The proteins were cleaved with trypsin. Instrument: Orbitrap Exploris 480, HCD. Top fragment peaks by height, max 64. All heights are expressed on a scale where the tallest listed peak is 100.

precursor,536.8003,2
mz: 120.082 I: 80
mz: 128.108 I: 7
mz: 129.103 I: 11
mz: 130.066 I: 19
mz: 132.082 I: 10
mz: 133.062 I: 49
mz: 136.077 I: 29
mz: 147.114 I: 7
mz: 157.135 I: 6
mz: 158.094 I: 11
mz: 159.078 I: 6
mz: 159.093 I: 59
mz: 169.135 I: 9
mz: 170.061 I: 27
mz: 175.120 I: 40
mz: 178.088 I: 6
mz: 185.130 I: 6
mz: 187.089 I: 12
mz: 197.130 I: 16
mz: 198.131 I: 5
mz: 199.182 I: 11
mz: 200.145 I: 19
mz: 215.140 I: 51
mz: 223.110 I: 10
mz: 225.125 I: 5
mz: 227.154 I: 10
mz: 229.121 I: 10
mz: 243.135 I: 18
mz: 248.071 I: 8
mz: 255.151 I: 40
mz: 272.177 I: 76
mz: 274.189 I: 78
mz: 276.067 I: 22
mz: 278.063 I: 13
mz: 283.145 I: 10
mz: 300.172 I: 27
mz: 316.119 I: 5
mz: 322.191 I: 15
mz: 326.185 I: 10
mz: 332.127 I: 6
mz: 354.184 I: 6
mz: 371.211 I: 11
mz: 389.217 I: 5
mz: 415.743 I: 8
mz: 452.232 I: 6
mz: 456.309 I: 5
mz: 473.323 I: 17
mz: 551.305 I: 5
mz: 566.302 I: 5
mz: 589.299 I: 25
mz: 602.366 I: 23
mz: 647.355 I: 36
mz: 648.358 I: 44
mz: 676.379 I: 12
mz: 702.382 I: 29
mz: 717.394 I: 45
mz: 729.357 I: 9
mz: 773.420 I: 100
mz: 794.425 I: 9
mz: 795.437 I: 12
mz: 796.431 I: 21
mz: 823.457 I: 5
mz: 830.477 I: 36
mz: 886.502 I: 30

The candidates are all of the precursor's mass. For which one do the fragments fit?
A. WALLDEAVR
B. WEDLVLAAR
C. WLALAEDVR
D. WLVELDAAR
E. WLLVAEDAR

C

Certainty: 90%
Ions assigned: 158.094 = y1-NH3, 159.093 = W immonium, 175.120 = y1, 272.177 = a2, 274.189 = y2, 300.172 = b2, 371.211 = b3, 389.217 = y3, 589.299 = y5, 702.382 = y6, 773.420 = y7, 886.502 = y8